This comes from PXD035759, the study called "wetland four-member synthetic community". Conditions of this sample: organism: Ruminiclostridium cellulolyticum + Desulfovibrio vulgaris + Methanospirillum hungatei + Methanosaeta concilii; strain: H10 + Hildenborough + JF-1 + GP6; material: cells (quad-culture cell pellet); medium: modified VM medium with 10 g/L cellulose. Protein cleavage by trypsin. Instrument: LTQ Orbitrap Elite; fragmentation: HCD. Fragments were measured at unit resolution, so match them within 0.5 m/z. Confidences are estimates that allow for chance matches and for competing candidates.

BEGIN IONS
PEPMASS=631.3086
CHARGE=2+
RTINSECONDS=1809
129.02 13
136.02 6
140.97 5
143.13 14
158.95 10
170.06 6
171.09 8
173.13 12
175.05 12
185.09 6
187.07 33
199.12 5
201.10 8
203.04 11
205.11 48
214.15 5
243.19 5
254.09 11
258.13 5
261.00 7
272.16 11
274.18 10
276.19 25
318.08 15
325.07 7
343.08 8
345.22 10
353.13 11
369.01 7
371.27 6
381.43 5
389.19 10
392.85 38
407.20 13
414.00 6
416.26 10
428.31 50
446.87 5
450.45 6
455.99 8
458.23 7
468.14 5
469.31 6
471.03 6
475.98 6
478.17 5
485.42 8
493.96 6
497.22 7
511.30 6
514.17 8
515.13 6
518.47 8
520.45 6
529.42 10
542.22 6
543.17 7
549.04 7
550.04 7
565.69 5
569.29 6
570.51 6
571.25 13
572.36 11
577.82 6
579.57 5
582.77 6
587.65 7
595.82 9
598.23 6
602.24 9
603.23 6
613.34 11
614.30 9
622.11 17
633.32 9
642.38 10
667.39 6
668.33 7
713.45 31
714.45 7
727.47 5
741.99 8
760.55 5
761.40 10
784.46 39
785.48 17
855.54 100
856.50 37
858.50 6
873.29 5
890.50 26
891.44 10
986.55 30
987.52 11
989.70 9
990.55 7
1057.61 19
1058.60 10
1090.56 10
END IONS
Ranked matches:
1. KEAEIAAAAMADA, probability 99%
Calculated mass: 1260.6020 Da | Error: +0.5 ppm | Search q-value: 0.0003 | Observed mass: 1260.603 Da
Interpreted peaks:
- 205.11: y2 +DA
- 276.19: y3 +A
- 407.20: y4 +M
- 478.17: y5 +A
- 458.23: b4
- 571.25: b5 +I
- 642.38: b6 +A
- 713.45: b7 +A
- 784.46: b8 +A
- 392.85: b8^2
- 855.54: b9 +A
- 428.31: b9^2
- 986.55: b10 +M
- 1057.61: b11 +A
- 529.42: b11^2
- 389.19: y4-H2O
- 714.45: b7 M+1
- 785.48: b8 M+1
- 856.50: b9 M+1
- 987.52: b10 M+1
- 1058.60: b11 M+1